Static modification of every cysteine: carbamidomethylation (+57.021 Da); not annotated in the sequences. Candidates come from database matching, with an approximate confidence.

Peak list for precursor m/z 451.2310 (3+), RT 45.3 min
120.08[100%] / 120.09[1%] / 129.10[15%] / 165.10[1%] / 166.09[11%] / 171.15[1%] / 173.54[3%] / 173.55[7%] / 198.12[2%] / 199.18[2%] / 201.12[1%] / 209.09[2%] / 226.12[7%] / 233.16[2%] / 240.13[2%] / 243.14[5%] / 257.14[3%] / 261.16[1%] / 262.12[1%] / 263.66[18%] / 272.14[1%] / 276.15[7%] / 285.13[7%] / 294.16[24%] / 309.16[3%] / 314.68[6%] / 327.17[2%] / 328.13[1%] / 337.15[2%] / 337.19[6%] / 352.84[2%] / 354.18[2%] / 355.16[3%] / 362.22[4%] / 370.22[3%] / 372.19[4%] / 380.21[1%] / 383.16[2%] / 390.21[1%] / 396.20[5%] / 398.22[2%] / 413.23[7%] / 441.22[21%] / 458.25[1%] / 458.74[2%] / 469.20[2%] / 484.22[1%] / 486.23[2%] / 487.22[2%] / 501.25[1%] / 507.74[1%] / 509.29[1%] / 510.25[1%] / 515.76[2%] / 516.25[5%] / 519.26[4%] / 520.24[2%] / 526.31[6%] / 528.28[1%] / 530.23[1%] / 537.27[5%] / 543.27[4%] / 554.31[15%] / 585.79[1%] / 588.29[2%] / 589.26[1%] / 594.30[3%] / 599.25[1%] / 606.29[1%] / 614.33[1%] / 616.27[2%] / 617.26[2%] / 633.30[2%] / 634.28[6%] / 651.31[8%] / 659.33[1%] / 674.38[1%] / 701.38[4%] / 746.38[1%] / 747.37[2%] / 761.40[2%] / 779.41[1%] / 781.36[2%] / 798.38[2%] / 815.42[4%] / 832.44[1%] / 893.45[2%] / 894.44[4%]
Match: GVHFIFNKENF
Reliability: secure
Next best: none found
Formula: C65H90N16O16
Theoretical neutral mass: 1350.6721 Da
Matched intensity: 67%
Protein match: NADPH oxidase 2 (Cybb, Q61093)
Taxon: Mus musculus
Neutral mass: 1350.671 Da
Stretches of unproven order: G1-H3, K8-N10
Labelled peaks: imm. F 120.08; b3 294.16; b4 441.22; a2 129.10; b5 554.31; y1 166.09; y5 651.31; b3-H2O 276.15; int(HF) 285.13; a4 413.23; y5-NH3 634.28; a5 526.31; y4 537.27; int(NK) 243.14; b7 815.42; int(NKE) 372.19; b6 701.38; y4-H2O 519.26; y7-NH3 894.44; int(HF-CO) 257.14; int(HFI) 398.22; y4-NH3 520.24; int(NKE-H2O) 354.18; y6 798.38; int(FI-CO) 233.16; int(NKEN) 486.23; y5-H2O 633.30; y7-H2O 893.45; y2-H2O 262.12; int(FNK) 390.21; int(FI) 261.16

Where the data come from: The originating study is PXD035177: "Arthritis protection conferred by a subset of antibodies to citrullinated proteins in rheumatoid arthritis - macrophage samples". Species sampled: Mus musculus. Enzyme: trypsin. Instrument used: Orbitrap Fusion Lumos. Fragmentation used: HCD.